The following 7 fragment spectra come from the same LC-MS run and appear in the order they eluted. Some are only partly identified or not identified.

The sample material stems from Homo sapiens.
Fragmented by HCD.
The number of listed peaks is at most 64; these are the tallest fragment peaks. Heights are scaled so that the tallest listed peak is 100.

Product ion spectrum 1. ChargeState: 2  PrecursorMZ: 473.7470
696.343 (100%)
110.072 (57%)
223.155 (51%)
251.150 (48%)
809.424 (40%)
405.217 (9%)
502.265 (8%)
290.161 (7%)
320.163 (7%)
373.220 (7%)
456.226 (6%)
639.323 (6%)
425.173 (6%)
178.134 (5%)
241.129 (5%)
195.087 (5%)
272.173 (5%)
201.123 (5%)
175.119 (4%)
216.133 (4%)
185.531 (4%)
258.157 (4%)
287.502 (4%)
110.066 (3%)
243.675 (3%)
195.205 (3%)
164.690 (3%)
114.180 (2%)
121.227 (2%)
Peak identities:
175.119: y1+ +R
272.173: y2+ +P
373.220: y3+ +T
502.265: y4+ +E
639.323: y5+ +H
320.163: y5++
696.343: y6+ +G
809.424: y7+ +L
405.217: y7++
251.150: b2+ +HL
290.161: b3-H2O+
223.155: a2+
195.087: int(GH)
110.072: imm. H
Match: HLGHETPR, probability 99%
Molecular formula: C40H63N15O12 | Species: Homo sapiens

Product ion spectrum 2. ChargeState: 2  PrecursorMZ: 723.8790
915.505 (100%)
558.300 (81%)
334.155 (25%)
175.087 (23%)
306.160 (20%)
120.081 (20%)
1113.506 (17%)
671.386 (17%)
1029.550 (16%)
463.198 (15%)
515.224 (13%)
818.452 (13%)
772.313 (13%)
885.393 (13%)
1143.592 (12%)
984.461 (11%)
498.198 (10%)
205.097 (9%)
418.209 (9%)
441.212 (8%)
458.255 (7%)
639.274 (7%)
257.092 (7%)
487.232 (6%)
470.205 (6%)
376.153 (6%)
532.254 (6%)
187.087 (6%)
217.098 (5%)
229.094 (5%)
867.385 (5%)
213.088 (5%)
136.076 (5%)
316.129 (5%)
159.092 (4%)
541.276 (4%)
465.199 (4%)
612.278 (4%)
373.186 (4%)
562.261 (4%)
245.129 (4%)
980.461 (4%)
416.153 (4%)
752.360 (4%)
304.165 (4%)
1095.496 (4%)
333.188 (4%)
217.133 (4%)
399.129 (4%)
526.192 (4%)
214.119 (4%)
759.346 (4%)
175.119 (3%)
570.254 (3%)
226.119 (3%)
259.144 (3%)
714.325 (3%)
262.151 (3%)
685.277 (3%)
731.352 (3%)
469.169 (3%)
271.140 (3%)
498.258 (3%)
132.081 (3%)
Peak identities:
175.119: y1+ +R
262.151: y2+ +S
333.188: y3+ +A
558.300: y5+ +PQ
671.386: y6+ +L
818.452: y7+ +F
915.505: y8+ +P
458.255: y8++
1029.550: y9+ +N
1143.592: y10+ +N
205.097: b2+ +FG
304.165: b3+ +V
418.209: b4+ +N
532.254: b5+ +N
541.276: y5-NH3+
187.087: b2-H2O+
515.224: b5-NH3+
612.278: b6-NH3+
759.346: b7-NH3+
214.119: int(VN)
217.133: int(PF-CO)
226.119: int(PQ)
229.094: int(NN)
245.129: int(PF)
271.140: int(GVN)
120.081: imm. F
Match: FGVNNPFLPQASR, probability 99%
Molecular formula: C66H99N19O18 | Species: Homo sapiens

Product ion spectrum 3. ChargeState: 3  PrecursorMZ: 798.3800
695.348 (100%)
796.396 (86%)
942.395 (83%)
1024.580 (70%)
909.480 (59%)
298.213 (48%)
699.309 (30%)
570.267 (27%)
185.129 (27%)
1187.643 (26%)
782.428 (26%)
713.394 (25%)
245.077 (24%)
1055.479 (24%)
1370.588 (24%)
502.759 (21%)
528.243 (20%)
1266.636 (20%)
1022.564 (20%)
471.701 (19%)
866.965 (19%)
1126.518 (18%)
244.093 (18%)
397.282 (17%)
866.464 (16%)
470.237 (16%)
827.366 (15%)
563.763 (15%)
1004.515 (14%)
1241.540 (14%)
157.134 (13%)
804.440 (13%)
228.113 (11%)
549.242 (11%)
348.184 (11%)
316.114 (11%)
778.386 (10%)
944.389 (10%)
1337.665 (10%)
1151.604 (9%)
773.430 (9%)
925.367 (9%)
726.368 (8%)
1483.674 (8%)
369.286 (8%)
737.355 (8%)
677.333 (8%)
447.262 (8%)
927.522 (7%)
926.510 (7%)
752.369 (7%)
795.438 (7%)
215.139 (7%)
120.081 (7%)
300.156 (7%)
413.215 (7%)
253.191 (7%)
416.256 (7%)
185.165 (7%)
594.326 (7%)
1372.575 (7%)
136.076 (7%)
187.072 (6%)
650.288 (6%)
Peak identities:
413.215: y3+ +HEK
470.237: y4+ +G
695.348: y6+ +PQ
796.396: y7+ +T
909.480: y8+ +I
1022.564: y9+ +L
1151.604: y10+ +E
1266.636: y11+ +D
1337.665: y12+ +A
677.333: y6-H2O+
778.386: y7-H2O+
925.367: b7-H2O+
300.156: int(DLA)
316.114: int(ADE)
549.242: int(PQGHE)
Match: (+42.01)-WDQVEQDLADELITPQGHEK, probability 90%
Molecular formula: C104H157N27O38 | Species: Homo sapiens

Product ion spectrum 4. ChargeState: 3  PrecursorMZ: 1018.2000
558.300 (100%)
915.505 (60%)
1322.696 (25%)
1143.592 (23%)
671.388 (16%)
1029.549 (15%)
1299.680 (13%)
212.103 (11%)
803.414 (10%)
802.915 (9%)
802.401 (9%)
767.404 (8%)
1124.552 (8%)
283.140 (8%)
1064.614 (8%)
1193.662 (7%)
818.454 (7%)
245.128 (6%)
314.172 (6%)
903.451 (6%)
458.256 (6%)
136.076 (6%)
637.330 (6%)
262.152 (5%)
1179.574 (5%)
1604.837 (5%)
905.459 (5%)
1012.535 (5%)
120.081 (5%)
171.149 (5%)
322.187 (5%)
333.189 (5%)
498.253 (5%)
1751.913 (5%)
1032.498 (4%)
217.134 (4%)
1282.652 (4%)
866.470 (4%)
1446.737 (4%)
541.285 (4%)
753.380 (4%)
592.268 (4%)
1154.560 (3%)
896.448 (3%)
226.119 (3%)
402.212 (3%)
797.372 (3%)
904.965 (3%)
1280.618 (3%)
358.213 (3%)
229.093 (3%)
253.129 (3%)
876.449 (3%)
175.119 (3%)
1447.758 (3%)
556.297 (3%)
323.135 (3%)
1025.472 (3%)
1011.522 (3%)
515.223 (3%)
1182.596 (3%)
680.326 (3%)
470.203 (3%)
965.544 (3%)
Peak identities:
175.119: y1+ +R
262.152: y2+ +S
333.189: y3+ +A
558.300: y5+ +PQ
671.388: y6+ +L
818.454: y7+ +F
915.505: y8+ +P
458.256: y8++
1029.549: y9+ +N
1143.592: y10+ +N
1299.680: y12+ +GV
1282.652: y12-NH3+
1182.596: b23-H2O++
212.103: int(PN)
217.134: int(PF-CO)
226.119: int(PQ)
229.093: int(NN)
245.128: int(PF)
283.140: int(PNA)
358.213: int(PFL)
120.081: imm. F
Match: (+42.01)-APAGAAKMKVVEEPNAFGVNNPFLPQASR, probability 90%
Molecular formula: C136H214N38O40S | Species: Homo sapiens

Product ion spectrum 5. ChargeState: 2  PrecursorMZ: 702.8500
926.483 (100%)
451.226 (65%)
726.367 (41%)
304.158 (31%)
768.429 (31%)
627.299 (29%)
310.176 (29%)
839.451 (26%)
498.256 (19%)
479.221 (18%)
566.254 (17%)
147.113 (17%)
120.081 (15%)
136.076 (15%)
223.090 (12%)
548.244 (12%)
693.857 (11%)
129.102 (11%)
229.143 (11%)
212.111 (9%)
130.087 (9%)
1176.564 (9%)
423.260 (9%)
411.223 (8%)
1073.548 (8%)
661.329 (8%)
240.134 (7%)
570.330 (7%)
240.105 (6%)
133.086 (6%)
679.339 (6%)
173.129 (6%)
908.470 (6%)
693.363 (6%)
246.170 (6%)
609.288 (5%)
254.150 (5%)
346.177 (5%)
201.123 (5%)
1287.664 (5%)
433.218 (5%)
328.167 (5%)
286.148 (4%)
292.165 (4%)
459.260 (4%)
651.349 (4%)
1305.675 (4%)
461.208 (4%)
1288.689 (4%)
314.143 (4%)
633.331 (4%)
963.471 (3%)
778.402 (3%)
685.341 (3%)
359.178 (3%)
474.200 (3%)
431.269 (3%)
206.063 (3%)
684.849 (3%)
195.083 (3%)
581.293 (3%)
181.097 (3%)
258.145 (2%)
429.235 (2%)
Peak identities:
147.113: y1+ +K
310.176: y2+ +Y
411.223: y3+ +T
498.256: y4+ +S
627.299: y5+ +E
726.367: y6+ +V
839.451: y7+ +L
926.483: y8+ +S
1073.548: y9+ +F
129.102: y1-H2O+
130.087: y1-NH3+
292.165: y2-H2O+
609.288: y5-H2O+
908.470: y8-H2O+
173.129: int(SL-CO)
201.123: int(SL)
429.235: int(SLVE)
120.081: imm. F
136.076: imm. Y
Match: (+43.01)-KC(+57.02)FSLVESTYK, probability 98%
Molecular formula: C62H97N15O20S | Species: Homo sapiens

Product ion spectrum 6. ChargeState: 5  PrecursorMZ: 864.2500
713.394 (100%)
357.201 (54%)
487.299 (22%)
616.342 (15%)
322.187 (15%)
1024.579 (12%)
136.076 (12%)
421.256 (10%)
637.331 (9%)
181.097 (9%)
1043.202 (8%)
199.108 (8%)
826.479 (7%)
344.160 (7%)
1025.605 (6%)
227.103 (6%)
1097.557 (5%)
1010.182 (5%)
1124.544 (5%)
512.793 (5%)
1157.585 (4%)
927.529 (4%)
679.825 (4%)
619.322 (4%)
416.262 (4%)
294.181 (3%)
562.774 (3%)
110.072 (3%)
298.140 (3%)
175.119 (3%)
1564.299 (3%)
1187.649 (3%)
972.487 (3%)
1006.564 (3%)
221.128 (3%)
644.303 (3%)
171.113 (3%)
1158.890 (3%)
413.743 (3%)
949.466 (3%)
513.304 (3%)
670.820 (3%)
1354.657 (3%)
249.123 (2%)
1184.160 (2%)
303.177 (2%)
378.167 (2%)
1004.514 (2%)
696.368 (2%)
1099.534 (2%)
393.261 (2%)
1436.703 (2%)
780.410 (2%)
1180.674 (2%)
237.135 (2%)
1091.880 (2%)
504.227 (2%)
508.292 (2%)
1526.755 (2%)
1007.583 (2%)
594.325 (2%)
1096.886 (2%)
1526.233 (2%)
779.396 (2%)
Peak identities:
175.119: y1+ +R
303.177: y2+ +Q
416.262: y3+ +L
487.299: y4+ +A
616.342: y5+ +E
713.394: y6+ +P
357.201: y6++
826.479: y7+ +L
413.743: y7++
927.529: y8+ +T
1024.579: y9+ +P
512.793: y9++
1187.649: y10+ +Y
594.325: y10++
696.368: y6-NH3+
1006.564: y9-H2O+
171.113: int(TP-CO)
181.097: int(TP-H2O)
199.108: int(TP)
221.128: int(TF-CO)
227.103: int(EP)
237.135: int(HV)
249.123: int(TF)
298.140: int(PEA)
322.187: int(HAL)
378.167: int(TFE)
110.072: imm. H
136.076: imm. Y
Match: AHVSEPSTC(+57.02)VYALTFETPLVC(+57.02)HPHALLVYPTLPEALQR, probability 90%
Molecular formula: C196H302N50O56S2 | Species: Homo sapiens

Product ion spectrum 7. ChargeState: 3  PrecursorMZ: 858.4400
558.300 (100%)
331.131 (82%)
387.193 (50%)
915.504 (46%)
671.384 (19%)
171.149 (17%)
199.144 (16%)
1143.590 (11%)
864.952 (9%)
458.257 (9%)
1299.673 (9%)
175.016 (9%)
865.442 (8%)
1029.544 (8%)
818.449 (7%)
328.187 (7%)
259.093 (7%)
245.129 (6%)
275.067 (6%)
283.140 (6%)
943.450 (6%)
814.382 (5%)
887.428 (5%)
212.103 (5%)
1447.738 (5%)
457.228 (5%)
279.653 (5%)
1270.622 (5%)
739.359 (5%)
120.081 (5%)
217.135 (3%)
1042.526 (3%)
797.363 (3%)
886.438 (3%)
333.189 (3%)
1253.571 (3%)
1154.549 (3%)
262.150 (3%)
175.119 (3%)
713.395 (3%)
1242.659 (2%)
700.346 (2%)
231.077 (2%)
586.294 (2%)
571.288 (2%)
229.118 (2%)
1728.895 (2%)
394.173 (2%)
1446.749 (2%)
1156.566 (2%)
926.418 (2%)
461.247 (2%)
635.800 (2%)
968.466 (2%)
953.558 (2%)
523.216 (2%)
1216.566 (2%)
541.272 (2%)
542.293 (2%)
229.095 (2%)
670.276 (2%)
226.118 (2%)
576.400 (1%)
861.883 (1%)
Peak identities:
175.119: y1+ +R
262.150: y2+ +S
333.189: y3+ +A
461.247: y4+ +Q
558.300: y5+ +P
279.653: y5++
671.384: y6+ +L
818.449: y7+ +F
915.504: y8+ +P
458.257: y8++
1029.544: y9+ +N
1143.590: y10+ +N
1242.659: y11+ +V
1299.673: y12+ +G
1446.749: y13+ +F
865.442: y16++ +PN(+0.98)A
541.272: y5-NH3+
171.149: int(VV-CO)
199.144: int(VV)
212.103: int(NP)
217.135: int(PF-CO)
226.118: int(PQ)
229.095: int(NN)
229.118: int(VE)
245.129: int(PF)
259.093: int(EE)
328.187: int(VVE)
457.228: int(VVEE)
120.081: imm. F
Match: KMKVVEEPN(+0.98)AFGVNNPFLPQASR, probability 65%; KMKVVEEPNAFGVNNPFLPQASR with an M+1 precursor, probability 20%
Either deamidation, or the instrument picked a heavier isotope.
Species: Homo sapiens